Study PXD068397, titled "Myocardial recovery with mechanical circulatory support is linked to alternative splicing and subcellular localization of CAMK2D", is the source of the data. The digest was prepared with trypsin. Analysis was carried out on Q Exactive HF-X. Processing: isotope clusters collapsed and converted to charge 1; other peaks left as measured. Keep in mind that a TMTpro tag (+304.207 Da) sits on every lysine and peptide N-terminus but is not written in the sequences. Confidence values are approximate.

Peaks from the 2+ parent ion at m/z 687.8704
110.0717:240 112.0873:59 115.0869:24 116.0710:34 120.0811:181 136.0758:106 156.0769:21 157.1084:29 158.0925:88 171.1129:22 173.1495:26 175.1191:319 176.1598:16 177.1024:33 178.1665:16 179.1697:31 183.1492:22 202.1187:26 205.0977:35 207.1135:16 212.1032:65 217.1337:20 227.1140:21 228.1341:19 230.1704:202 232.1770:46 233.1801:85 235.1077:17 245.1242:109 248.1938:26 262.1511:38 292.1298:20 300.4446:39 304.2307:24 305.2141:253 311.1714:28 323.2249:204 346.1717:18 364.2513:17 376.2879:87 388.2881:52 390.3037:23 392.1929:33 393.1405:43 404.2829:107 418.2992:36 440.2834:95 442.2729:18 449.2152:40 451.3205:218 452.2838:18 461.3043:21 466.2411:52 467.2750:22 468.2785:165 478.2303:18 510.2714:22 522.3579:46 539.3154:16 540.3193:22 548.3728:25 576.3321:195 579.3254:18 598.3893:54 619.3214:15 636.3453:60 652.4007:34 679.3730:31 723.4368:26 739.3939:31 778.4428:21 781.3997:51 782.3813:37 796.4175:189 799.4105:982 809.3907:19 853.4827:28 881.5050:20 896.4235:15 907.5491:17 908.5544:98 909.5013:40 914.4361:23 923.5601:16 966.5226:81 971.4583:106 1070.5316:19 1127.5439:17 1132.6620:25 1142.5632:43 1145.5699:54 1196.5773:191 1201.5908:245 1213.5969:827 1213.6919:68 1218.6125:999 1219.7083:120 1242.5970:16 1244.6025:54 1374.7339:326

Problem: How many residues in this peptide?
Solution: Residue count: 10.

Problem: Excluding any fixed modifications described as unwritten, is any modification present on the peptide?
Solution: No, none.

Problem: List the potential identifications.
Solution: VGDYGIGFSR
Assignment confidence: 99%
Not ruled out: nothing close

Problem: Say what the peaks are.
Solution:
799.4105  y7
1374.7339  precursor
175.1191  y1
305.2141  whole tag
576.3321  b3
796.4175  b5
120.0811  imm. F
245.1242  y2-NH3
404.2829  b1
971.4583  y9
136.0758  imm. Y
158.0925  y1-NH3
376.2879  a1
966.5226  b7
636.3453  y6
112.0873  imm. R-NH3
466.2411  y4
781.3997  y7-H2O
393.1405  internal GDYG
449.2152  y4-NH3
909.5013  b6
262.1511  y2
782.3813  y7-NH3
392.1929  y3-NH3
739.3939  b4
157.1084  y1-H2O
914.4361  y8
461.3043  b2
881.5050  a6
292.1298  internal GFS
228.1341  internal GIG
579.3254  y5
619.3214  y6-NH3
896.4235  y8-H2O